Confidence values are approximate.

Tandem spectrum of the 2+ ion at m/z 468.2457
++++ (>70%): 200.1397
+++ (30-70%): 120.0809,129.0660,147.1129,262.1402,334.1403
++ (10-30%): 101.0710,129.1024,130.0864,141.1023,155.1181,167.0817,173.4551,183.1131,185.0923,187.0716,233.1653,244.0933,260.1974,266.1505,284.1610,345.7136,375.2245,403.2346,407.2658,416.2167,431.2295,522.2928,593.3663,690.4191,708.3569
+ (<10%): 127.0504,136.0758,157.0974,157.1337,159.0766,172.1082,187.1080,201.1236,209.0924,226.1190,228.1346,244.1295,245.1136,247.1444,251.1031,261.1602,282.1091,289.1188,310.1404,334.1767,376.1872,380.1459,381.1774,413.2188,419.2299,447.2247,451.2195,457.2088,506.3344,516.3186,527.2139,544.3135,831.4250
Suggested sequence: NIGEFIDK, 99%
Modifications: none; Chemical formula: C42H66N10O14; Monoisotopic mass: 934.4760 Da; Precursor error: +0.9 ppm; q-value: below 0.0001; From protein: Lipoprotein (HMPREF0397_0384, D5RAZ9); Position in protein: 24-31; Neutral mass: 934.477 Da
Identified fragments:
  147.1129 y1+
  262.1402 y2+
  375.2245 y3+
  522.2928 y4+
  708.3569 y6+
  228.1346 b2+
  129.1024 y1-H2O+
  130.0864 y1-NH3+
  244.1295 y2-H2O+
  245.1136 y2-NH3+
  200.1397 a2+
  334.1403 int. GEF
  376.1872 int. FID
  447.2247 int. IGEF
  120.0809 Imm-F
Likely also present: AGDPSVFLK/2 at m/z 467.26, with b2+ 129.0660, b3+ 244.0933, y2+ 260.1974, y3+ 407.2658, y4+ 506.3344, y5+ 593.3663, y6+ 690.4191

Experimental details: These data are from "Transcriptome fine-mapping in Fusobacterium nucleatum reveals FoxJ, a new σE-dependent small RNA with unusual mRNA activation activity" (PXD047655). The specimen is from Fusobacterium nucleatum subsp. nucleatum ATCC 23726. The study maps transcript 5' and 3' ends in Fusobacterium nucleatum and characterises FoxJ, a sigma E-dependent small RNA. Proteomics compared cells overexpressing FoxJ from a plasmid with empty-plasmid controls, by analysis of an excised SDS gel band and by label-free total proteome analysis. The sample: strain: ATCC 23726; material: cells; genome: NZ_CP028109.1. Protein digestion was performed with trypsin. The peptide ions were fragmented by HCD; the mass spectrometer was Orbitrap Fusion.